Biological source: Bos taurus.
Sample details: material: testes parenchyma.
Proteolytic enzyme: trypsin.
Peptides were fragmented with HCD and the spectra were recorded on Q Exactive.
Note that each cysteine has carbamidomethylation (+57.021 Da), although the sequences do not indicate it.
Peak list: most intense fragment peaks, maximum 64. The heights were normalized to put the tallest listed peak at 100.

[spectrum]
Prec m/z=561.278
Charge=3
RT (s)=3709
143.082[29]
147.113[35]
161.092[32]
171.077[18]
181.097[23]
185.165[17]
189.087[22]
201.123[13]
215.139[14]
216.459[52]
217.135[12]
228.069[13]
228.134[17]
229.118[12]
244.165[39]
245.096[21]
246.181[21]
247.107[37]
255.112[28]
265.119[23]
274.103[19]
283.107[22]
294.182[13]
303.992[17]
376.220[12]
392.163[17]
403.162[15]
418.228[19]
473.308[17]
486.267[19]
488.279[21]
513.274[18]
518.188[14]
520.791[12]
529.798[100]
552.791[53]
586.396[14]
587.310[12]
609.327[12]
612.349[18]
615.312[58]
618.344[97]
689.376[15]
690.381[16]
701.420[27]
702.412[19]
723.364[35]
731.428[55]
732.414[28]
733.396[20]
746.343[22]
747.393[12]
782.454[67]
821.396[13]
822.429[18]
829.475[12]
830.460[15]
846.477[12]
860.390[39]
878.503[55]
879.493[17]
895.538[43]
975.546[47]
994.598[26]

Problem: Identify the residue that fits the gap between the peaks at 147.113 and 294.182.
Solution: Gap: 147.069 | Match: phenylalanine (F) | Residue mass: 147.068

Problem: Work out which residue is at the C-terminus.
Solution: Lysine (K).

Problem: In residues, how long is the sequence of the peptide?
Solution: Its length is 14 residues.

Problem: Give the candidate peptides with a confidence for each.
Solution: RSLEEMNVNTDVFK
Probability correct: 99%
Competing matches: none

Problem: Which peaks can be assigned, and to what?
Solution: {"147.113": "y1", "294.182": "y2", "376.220": "y3-NH3", "486.267": "b4", "609.327": "y5", "615.312": "b5", "723.364": "y6", "746.343": "b6", "822.429": "y7", "860.390": "b7"}
Apparently also in the isolation window: M(ox)PFLSISSPK, charge 2, m/z 561.80; its peaks: y2 244.165, b2 245.096, b3 392.163, y4 418.228, y6 618.344, y7 731.428, y8 878.503, y9 975.546